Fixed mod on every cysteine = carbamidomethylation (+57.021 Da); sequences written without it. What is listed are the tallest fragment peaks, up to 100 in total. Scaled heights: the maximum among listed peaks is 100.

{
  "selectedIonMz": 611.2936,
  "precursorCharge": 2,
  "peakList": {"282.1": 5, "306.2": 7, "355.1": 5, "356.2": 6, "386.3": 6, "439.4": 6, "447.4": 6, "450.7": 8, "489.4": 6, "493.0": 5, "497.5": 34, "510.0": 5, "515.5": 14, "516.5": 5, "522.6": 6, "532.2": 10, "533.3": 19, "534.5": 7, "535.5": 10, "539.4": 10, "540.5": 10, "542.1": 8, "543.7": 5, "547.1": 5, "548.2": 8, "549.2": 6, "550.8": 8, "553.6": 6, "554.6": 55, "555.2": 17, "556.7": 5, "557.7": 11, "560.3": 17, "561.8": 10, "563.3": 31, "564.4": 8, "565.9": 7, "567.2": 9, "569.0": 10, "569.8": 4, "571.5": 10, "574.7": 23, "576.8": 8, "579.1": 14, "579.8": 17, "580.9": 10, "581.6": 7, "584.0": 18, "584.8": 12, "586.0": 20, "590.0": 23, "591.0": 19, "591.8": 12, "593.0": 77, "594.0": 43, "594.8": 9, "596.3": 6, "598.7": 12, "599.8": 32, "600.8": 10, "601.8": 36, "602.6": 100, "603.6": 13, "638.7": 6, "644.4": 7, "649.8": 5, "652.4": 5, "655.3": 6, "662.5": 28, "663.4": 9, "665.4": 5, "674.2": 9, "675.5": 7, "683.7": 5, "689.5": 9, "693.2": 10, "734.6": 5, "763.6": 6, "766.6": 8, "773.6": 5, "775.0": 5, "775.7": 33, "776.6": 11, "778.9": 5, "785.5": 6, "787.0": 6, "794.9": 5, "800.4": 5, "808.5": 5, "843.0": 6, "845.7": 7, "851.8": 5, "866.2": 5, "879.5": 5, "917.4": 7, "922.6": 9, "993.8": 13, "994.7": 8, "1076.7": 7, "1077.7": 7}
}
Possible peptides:
#1 LDAM(+15.99)LESQGNK (almost certain, 99%)
Modified residues: oxidation on M4; Calculated mass: 1220.5707 Da; Explained intensity: 25%; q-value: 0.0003; Precursor neutral mass: 1220.573 Da
Annotation: 533.3 (y5); 662.5 (y6); 775.7 (y7); 922.6 (y8); 993.8 (y9); 497.5 (y9++); 447.4 (b4); 560.3 (b5); 689.5 (b6); 515.5 (y5-H2O); 644.4 (y6-H2O); 602.6 (parent-H2O++); 534.5 (y5 isotope); 663.4 (y6 isotope); 994.7 (y9 isotope)

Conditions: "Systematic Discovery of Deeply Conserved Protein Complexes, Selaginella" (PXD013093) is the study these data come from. Sample: Selaginella moellendorffii. The sample: run type: fraction series; material: green tissue; extract: native protein extract, size exclusion chromatography; fraction: SEC fraction 30. Proteolysis: trypsin. The spectra were recorded on Orbitrap Fusion Lumos. The fragment scans are low resolution (about ±0.5 m/z).